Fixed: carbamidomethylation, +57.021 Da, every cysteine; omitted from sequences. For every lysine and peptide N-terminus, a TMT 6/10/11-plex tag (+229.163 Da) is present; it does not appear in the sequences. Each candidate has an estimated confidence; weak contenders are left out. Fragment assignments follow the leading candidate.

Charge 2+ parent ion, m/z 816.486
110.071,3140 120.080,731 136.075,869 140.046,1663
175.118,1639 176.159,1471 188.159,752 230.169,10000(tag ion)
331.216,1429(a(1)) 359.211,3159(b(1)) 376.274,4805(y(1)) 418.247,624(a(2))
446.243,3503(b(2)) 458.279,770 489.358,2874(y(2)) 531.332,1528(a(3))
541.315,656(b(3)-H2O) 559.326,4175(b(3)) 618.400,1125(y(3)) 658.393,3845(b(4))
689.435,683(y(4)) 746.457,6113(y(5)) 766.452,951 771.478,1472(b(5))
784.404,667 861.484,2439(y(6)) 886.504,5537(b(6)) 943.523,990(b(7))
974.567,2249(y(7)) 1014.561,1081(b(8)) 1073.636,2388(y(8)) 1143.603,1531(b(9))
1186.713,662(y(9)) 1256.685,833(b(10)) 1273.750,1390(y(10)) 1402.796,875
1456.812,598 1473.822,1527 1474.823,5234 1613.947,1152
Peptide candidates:
#1 ESIVLDGAELK (99%)
Mods: only the fixed ones
Formula: C67[13C]8H128N14[15N]2O23
Calculated monoisotopic mass: 1630.9547 Da
Explained intensity: 75%
Bonds covered: 10 of 10
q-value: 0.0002
From protein: Uncharacterized protein (NEMVEDRAFT_v1g240817, A7RUP7)
Protein positions: 319-329
Species: Nematostella vectensis
Observed mass: 1630.957 Da
Order taken from the database: none

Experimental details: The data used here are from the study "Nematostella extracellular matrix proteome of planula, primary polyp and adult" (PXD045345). Species sampled: Nematostella vectensis. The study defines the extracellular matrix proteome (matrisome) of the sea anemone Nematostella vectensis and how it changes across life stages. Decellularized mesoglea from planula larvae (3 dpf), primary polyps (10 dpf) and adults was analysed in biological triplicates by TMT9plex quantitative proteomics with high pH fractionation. Protease used: trypsin. The instrument used was Q Exactive.